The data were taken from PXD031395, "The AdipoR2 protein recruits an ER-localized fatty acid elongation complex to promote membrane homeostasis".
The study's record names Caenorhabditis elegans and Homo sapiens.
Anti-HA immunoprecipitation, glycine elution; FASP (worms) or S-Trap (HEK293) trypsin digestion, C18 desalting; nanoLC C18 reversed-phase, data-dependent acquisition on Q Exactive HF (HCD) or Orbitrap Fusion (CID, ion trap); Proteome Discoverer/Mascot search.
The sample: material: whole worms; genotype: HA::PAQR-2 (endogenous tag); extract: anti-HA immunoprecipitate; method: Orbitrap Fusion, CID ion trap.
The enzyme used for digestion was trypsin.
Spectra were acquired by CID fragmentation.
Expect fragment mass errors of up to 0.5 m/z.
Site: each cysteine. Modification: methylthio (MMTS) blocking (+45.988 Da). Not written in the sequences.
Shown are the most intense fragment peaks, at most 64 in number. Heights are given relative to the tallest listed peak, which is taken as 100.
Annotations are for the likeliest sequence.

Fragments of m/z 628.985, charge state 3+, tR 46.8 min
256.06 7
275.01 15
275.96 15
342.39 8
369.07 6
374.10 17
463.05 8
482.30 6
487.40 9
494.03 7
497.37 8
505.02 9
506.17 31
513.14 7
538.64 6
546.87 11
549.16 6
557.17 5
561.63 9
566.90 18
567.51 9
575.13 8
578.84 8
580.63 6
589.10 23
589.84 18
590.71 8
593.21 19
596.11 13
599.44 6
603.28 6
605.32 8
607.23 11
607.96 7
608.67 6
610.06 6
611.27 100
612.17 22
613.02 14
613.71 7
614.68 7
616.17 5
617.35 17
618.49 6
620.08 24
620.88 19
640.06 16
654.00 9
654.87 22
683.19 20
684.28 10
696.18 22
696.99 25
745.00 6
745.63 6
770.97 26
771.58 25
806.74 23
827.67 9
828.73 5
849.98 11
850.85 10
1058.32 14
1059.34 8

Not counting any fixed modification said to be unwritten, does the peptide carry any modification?
Modifications to report: none.

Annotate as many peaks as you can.
y15²⁺ (770.97) | y16²⁺ (806.74) | y7 (683.19) | y12²⁺ (589.84) | y13²⁺ (640.06) | y17²⁺ (849.98) | b6 (607.23) | y7 isotope (684.28) | b17²⁺ (827.67) | y7²⁺ (342.39) | b3-H2O (256.06) | b5 (494.03) | y4 (482.30) | y3 (369.07)

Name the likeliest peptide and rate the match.
DASACITGKPIVSGGIHGR, near certain, 99%